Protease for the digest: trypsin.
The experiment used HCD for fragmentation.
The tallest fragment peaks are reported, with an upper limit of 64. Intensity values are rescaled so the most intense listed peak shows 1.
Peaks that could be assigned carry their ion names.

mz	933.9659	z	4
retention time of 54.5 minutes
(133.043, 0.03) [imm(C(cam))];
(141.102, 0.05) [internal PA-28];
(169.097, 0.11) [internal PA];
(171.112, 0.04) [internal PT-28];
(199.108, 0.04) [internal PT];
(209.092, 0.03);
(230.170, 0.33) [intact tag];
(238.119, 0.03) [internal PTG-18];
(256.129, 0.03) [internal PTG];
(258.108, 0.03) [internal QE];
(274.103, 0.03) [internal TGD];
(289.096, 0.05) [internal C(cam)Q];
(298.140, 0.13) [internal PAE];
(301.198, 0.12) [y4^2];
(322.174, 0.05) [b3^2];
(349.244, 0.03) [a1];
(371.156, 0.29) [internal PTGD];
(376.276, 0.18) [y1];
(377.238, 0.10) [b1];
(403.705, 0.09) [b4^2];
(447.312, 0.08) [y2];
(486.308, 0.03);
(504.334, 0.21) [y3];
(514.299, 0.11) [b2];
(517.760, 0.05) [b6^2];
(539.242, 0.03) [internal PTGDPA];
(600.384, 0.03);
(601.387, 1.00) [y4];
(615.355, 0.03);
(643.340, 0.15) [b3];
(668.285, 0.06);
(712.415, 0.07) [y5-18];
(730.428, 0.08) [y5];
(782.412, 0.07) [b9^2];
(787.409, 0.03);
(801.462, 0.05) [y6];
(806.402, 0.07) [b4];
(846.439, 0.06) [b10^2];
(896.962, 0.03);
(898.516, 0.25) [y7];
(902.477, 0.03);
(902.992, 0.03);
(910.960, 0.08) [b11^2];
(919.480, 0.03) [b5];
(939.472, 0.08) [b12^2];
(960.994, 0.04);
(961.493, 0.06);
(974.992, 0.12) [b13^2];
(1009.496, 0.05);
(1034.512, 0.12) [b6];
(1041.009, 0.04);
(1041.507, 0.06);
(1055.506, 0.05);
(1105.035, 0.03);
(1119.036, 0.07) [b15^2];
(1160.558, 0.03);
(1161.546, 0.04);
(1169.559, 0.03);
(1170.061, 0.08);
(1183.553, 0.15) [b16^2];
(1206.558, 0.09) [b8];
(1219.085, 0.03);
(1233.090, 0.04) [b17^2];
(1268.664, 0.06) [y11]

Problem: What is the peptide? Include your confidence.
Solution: (tmt)-FHEYLDGDK(tmt)QEGAC(cam)QEVPTGDPAEPGAK(tmt)
Conf.: secure

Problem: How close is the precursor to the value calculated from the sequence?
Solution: Theory gives m/z 933.9659; the error is then 0.0 ppm.

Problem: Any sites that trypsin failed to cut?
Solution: 1 altogether: after K9.

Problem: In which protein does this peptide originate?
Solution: tRNA-dihydrouridine(47) synthase [NAD(P)(+)]-like (Dus3l, Q91XI1, Mus musculus), residues 37 to 64.